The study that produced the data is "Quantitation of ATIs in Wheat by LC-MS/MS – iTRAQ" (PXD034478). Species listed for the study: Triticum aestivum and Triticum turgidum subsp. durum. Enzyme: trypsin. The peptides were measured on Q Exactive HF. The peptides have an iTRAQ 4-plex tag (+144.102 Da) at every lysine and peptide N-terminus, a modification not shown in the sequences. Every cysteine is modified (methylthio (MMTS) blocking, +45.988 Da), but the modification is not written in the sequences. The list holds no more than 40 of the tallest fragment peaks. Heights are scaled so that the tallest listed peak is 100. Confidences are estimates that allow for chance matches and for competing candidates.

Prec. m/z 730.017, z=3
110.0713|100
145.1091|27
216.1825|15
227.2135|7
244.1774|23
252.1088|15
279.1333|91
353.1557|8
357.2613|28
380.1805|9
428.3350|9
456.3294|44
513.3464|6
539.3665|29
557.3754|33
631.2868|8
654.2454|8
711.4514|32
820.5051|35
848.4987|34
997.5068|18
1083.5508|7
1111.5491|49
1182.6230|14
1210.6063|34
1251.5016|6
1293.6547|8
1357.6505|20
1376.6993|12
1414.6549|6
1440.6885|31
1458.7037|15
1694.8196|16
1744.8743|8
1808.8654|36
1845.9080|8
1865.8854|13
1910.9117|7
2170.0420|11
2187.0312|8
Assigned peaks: 279.1333 (y2), 380.1805 (y3), 631.2868 (y5), 244.1774 (b1), 357.2613 (b2), 456.3294 (b3), 557.3754 (b4), 711.4514 (b6), 997.5068 (b8), 1111.5491 (b9), 1210.6063 (b10), 1357.6505 (b11), 1458.7037 (b12), 1694.8196 (b14), 1808.8654 (b15), 539.3665 (b4-H2O), 1293.6547 (b11-CH4SO), 1440.6885 (b12-H2O), 1744.8743 (b15-CH4SO), 1845.9080 (b16-CH4SO), 216.1825 (a1), 428.3350 (a3), 1083.5508 (a9), 1182.6230 (a10), 252.1088 (HN internal), 353.1557 (HNT internal), 654.2454 (PGHCNV internal), 110.0713 (imm(H)), 145.1091 (cleaved tag)
Leading candidate: VLVTPGHCNVM[Oxidation]TVHNTPY, very likely
Modifications: oxidation on M11; Calculated mass: 2187.0397 Da; Share of listed intensity explained: 84%; Bond coverage: 14 of 17; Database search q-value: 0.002; Observed mass: 2187.029 Da; Cleavage: one end was not made by the enzyme